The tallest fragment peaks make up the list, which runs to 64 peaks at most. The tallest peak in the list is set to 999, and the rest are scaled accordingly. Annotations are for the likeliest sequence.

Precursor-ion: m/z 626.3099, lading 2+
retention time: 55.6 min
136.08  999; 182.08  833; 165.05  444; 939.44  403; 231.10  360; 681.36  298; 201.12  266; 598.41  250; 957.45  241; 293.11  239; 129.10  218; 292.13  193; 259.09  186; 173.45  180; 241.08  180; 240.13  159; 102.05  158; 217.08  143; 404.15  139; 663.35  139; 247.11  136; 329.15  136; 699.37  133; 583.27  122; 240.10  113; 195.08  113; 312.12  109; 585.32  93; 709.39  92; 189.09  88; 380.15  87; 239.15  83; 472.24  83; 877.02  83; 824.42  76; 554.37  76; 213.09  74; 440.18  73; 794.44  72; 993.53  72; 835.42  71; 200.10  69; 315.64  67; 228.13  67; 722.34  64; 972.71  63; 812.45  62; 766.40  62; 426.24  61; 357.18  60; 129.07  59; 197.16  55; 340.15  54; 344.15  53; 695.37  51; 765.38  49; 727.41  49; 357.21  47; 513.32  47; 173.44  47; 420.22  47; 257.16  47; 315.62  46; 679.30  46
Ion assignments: immonium Y at 136.08 | y1 at 182.08 | b8-H2O at 939.44 | a2 at 231.10 | b8 at 957.45 | b2 at 259.09 | b2-H2O at 241.08 | a1 at 102.05 | b6-H2O at 709.39 | int KLDD at 472.24 | b7-H2O at 824.42 | y8 at 993.53 | int VQ at 228.13 | y6 at 766.40 | int EVQ at 357.18 | b3-H2O at 340.15 | int LDD at 344.15 | b6 at 727.41 | int KLD at 357.21 | int QK at 257.16
Match: EEVQKLDDLY - 0.99
Modifications: none | Molecular formula: C55H86N12O21 | Monoisotopic mass: 1250.6030 Da | Error: +1.8 ppm | Intensity explained: 44% | Cleavages seen: 5 of 9 | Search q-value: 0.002 | Source protein: Kinetochore protein NDC80 homolog (NDC80, O14777) | Residues: 505-514 | Species: Homo sapiens | Neutral mass: 1250.605 Da

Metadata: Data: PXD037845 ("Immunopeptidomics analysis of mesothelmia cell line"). The sample originates from Homo sapiens. Digestion protocol: none (no protease). Recorded on Orbitrap Fusion.